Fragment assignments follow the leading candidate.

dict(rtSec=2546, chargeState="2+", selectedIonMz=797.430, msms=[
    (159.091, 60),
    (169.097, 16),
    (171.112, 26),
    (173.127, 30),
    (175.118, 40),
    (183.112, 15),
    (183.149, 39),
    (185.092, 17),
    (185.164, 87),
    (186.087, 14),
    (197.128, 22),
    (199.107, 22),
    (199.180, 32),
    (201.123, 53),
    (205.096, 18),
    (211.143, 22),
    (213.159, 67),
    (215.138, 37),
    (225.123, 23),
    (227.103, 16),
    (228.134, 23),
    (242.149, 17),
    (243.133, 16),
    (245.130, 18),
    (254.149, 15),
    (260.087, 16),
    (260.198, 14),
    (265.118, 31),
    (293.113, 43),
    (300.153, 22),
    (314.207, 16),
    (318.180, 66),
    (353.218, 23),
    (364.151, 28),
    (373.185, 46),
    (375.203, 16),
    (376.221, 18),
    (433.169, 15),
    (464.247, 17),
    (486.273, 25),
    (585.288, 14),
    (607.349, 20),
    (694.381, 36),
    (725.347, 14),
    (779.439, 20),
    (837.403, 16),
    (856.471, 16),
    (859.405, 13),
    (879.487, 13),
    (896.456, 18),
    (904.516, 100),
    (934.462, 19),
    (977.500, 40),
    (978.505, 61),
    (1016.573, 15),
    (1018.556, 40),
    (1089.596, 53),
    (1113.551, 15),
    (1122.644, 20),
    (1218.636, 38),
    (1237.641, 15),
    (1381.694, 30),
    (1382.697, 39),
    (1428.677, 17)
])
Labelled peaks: a2 at 185.164; b2 at 213.159; internal YEA at 364.151; b3 at 376.221; y5 at 607.349; y6 at 694.381; y8 at 904.516; y9 at 1018.556; y10 at 1089.596; y11 at 1218.636; y12 at 1381.694; y12 isotope at 1382.697
Match: LVYEANPLSFLAEK, almost certain
Modifications: none
Chemical formula: C75H116N16O22
Theoretical neutral mass: 1592.8450 Da
Bonds covered: 7 of 13
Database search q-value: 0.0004
Residues the ladder does not order: L1-V2, P7-L8, F10-K14

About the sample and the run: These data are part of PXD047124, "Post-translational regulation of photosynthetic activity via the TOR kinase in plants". The sample was taken from Nicotiana benthamiana. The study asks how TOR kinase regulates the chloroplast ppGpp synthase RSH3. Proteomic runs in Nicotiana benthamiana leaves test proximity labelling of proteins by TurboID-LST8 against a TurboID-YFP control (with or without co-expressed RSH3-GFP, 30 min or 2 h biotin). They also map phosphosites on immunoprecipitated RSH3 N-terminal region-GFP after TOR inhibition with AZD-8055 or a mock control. Enzyme used for proteolysis: trypsin. Tandem mass spectra were obtained on Q Exactive by means of HCD fragmentation.